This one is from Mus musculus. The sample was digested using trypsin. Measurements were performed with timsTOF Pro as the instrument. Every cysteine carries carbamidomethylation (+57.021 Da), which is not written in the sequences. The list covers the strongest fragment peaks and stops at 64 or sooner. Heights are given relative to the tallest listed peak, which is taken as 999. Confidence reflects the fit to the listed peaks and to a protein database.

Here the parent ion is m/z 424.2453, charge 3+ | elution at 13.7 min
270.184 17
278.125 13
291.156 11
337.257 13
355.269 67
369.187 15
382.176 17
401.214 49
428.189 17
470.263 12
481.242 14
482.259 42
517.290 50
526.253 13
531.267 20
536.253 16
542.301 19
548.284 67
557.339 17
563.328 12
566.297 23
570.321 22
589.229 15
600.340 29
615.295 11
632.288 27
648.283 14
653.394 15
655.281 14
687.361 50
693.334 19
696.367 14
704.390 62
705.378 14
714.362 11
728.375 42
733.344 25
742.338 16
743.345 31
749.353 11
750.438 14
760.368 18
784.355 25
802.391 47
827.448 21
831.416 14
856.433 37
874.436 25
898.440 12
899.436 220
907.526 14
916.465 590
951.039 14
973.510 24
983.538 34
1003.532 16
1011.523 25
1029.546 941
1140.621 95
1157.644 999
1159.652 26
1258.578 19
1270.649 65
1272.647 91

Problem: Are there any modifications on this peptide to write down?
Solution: Modifications to report: none.

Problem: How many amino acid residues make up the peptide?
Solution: Number of residues: 10.

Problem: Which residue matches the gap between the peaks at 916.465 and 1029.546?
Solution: Subtraction gives 113.081, which matches the residue mass of leucine or isoleucine (L/I) (113.084).

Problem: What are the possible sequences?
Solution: IKIPDRFPER
Conf.: very high

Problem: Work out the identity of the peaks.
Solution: y3 (401.214), y4 (548.284), y5 (704.390), y7 (916.465), y8 (1029.546), y9 (1157.644), b3 (355.269), y5-NH3 (687.361), y6-NH3 (802.391), y7-NH3 (899.436), y9-NH3 (1140.621), y9-H2O 2+ (570.321), b3-H2O (337.257), internal PDR (369.187)

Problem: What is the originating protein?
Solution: BTB/POZ domain-containing protein KCTD16 (Kctd16, Q5DTY9), residues 404 to 413.

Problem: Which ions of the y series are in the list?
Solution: y3, y4, y5, y7, y8 and y9.

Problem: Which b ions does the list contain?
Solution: b3.